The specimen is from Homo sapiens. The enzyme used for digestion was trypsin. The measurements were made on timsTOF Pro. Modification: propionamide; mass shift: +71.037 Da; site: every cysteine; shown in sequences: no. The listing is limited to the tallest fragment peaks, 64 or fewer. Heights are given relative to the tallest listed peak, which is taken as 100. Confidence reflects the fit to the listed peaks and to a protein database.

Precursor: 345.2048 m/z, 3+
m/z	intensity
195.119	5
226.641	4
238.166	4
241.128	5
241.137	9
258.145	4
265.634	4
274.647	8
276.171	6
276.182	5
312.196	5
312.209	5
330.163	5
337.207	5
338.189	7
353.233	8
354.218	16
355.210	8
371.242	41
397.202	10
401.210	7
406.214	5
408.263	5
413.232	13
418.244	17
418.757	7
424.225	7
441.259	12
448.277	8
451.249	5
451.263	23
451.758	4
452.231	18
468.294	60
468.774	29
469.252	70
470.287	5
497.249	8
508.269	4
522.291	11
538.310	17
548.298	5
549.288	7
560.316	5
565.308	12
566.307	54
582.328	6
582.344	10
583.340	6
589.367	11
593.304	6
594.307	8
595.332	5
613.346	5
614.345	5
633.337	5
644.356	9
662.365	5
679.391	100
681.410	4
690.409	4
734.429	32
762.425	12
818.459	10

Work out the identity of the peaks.
371.242: y3 +PVR | 468.294: y4 +P | 679.391: y6 +PN | 468.774: y8^2+ +TR | 355.210: b3 +PTR | 566.307: b5 +PN | 353.233: y3-18 | 354.218: y3-17 | 451.263: y4-17 | 565.308: y5-17 | 662.365: y6-17 | 818.459: y7-17 | 548.298: b5-18 | 538.310: a5 | 469.252: int. TRPN

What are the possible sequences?
PTRPNPPVR, 99%

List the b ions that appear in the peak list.
b3 and b5.